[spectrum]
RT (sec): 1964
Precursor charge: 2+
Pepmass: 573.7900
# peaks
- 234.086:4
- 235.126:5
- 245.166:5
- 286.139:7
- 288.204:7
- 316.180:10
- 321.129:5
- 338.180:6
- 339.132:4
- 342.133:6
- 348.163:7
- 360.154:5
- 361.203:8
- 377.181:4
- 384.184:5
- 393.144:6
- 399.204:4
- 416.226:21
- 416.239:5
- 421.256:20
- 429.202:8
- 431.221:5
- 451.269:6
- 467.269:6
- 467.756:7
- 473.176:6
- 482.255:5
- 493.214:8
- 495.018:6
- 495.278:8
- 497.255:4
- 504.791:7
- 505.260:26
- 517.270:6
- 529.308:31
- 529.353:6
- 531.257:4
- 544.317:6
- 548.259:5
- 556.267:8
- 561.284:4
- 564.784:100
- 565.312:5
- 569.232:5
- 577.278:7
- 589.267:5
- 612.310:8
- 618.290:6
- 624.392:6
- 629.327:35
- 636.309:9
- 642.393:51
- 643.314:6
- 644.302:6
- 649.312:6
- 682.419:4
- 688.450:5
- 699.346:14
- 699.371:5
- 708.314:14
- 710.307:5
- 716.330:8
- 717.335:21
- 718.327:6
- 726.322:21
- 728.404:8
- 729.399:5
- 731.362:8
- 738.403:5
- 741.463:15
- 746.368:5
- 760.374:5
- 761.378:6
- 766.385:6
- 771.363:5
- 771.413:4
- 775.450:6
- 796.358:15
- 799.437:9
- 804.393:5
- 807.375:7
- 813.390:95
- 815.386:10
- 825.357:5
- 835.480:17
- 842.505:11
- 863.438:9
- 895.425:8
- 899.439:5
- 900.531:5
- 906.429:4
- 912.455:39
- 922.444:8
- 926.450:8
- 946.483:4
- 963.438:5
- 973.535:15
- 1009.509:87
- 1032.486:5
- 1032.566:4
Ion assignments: y3 (421.256), y5 (699.346), y6 (813.390), y7 (912.455), y8 (1009.509), y8++ (505.260), b6 (726.322), y6-NH3 (796.358), y7-NH3 (895.425), b3-H2O (316.180), b6-H2O (708.314), b7-H2O (807.375), precursor-H2O++ (564.784), VNY internal (377.181), NYD internal (393.144), PVNYD internal (589.267)
Likeliest peptide: HPVNYDVFR
Estimated probability: 0.99
Lower-ranked matches: none
Mods: none
Formula: C53H75N15O14
Bonds covered: 5 of 8
Protein's organism: Homo sapiens

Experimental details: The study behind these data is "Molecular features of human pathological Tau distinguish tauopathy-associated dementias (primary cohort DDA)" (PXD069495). Source organism: Homo sapiens. Conditions of this sample: material: cerebral cortex; clinical group: chronic traumatic encephalopathy; extract: sarkosyl-insoluble fraction. The protein sample was treated with trypsin for digestion. Source instrument: timsTOF Pro.